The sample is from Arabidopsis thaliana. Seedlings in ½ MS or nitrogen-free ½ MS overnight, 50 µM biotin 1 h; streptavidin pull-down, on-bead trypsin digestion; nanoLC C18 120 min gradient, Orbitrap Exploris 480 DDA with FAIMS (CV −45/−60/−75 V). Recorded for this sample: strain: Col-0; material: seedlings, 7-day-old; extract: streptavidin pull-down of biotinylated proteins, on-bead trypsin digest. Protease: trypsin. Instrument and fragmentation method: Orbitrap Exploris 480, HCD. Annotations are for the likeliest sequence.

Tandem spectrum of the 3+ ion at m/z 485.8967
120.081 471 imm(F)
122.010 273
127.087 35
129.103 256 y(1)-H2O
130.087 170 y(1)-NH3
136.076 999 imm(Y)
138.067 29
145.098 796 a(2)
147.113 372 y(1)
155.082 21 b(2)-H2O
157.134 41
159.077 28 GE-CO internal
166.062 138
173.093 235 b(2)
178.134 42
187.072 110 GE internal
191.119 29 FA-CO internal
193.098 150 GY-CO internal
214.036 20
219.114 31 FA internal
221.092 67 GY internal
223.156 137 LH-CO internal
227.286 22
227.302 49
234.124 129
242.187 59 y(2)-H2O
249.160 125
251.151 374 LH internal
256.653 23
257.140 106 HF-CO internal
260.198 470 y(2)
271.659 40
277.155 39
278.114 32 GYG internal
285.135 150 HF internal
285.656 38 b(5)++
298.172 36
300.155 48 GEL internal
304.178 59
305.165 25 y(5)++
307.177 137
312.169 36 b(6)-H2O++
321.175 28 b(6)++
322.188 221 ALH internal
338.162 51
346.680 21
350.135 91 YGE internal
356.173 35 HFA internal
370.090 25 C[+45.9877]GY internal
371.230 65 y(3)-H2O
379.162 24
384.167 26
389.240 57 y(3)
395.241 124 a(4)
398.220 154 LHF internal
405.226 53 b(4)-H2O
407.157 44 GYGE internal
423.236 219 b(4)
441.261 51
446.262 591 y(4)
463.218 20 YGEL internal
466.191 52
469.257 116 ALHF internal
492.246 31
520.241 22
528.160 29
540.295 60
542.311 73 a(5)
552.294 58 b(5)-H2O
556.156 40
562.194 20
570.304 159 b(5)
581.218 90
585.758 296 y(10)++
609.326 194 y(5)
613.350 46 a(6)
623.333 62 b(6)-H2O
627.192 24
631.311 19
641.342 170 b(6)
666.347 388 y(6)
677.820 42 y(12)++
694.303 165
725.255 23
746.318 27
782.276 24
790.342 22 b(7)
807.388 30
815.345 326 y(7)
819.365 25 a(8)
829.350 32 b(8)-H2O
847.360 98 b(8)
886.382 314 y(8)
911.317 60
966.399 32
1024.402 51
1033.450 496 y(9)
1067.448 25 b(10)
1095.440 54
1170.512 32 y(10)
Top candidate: TALHFAC[+45.9877]GYGELK (confidence 99%)
Modifications: methylthio (MMTS) blocking on C7; Intensity explained: 81%; Neutral mass: 1454.668 Da